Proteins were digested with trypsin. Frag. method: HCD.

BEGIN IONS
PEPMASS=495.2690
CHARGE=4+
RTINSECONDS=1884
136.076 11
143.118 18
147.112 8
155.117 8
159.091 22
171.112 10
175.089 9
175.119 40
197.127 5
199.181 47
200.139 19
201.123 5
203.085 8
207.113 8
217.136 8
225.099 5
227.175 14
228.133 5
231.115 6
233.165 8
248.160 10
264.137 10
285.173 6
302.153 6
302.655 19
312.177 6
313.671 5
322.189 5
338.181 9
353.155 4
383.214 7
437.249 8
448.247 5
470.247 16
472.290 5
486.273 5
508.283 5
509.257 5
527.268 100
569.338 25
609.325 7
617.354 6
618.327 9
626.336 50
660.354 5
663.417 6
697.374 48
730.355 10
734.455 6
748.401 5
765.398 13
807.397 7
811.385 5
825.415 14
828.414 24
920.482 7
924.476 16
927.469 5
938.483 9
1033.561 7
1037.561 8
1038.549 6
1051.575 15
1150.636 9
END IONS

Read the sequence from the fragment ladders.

The 4+ precursor ion, m/z 495.2690, has neutral mass 1977.047 Da.

The y series goes from the C-terminus, and its starting value is water plus a proton (19.018):
y1 175.119: +156.101 = R
y2 312.177: +137.058 = H
y3 383.214: +71.037 = A
y4 470.247: +87.033 = S
y5 527.268: +57.021 = G
y6 626.336: +99.068 = V
y7 697.374: +71.038 = A
y8 828.414: +131.040 = M
Going from the last y ion to the whole peptide (MH+): 1149.64 = a stretch of undetermined residues

b-ion series, N-terminus onward, starting at 1.007 (a proton):
b2 227.175: +226.168 = possibly L/I + L/I
b? 663.417: +436.242 = a stretch of undetermined residues
b? 734.455: +71.038 = A
b? 1051.575: +317.120 = a gap consistent with M + W
b? 1150.636: +99.061 = V

Result: [226.168][436.242]A[317.120]VMAVGSAHR, incomplete where a mass is shown.

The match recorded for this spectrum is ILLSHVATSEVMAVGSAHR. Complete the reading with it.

226.168 = IL (calculated 226.168)
436.242 = LSHV (calculated 436.243)
317.120 = TSE (calculated 317.122)
The whole peptide comes to 1977.047 Da, against 1977.047 measured.

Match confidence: 0.99
Fragment annotation:
ion	m/z
y1	175.119
y2	312.177
y3	383.214
y4	470.247
y5	527.268
y5++	264.137
y6	626.336
y6++	313.671
y7	697.374
y8	828.414
b2	227.175
b6	663.417
b7	734.455
b10	1051.575
b11	1150.636
y5-H2O	509.257
y8-NH3	811.385
y18-NH3++	924.476
b10-H2O	1033.561
a2	199.181
internal VA-CO	143.118
internal VA	171.112
internal MA-CO	175.089
internal LS	201.123
internal MA	203.085
internal SH	225.099
internal AVG	228.133
internal VM	231.115
internal VMA	302.153
internal LSH	338.181
internal GSAH	353.155
internal LSHV	437.249